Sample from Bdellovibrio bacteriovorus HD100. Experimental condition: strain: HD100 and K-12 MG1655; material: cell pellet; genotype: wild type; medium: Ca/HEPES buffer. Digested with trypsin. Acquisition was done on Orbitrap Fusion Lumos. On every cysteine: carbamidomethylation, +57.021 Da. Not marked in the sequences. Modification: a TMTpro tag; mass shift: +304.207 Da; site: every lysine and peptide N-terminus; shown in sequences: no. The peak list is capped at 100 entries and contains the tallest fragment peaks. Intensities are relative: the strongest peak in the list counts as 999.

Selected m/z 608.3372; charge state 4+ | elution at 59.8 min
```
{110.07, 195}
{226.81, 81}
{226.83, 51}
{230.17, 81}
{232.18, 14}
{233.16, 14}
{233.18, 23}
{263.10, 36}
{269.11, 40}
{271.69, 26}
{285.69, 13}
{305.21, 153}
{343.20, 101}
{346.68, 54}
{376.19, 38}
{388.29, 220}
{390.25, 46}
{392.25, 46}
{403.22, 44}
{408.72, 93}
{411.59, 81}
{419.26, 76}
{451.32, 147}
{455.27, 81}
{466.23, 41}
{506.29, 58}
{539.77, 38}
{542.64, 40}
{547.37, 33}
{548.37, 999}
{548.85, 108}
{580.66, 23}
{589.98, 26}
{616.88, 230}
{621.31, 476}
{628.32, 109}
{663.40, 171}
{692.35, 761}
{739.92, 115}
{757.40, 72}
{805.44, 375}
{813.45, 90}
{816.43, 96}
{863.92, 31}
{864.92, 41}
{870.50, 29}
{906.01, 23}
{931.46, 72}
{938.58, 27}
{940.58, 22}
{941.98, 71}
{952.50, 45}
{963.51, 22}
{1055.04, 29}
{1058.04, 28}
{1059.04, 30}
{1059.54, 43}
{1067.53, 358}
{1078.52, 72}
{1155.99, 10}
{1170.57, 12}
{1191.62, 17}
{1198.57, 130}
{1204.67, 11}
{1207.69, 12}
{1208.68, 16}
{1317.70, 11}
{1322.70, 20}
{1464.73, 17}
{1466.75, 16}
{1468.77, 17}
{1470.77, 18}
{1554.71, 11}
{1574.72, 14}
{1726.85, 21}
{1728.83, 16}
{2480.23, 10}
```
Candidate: NSDALFDMHKDPK, probability 0.99
Elemental formula: C89[13C]21H175N21[15N]6O31S | Error: +0.1 ppm | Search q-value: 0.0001 | From protein: Uncharacterized protein (Bd2386, Q6MKK2) | Location: 376-388 | Species: Bdellovibrio bacteriovorus | Observed mass: 2429.320 Da | Order taken from the database: H9-K10
Explained peaks:
- 451.32: y1
- 548.37: y2
- 663.40: y3
- 616.88: y5 2+
- 411.59: y5 3+
- 455.27: y6 3+
- 739.92: y7 2+
- 813.45: y8 2+
- 542.64: y8 3+
- 419.26: b1
- 506.29: b2
- 621.31: b3
- 692.35: b4
- 805.44: b5
- 952.50: b6
- 1067.53: b7
- 1198.57: b8
- 589.98: b10 3+
- 941.98: b11 2+
- 628.32: b11 3+
- 1170.57: a8
- 263.10: int(FD)
- 269.11: int(MH)
- 376.19: int(LFD)
- 816.43: int(DMHK)
- 110.07: immonium H
- 305.21: cleaved tag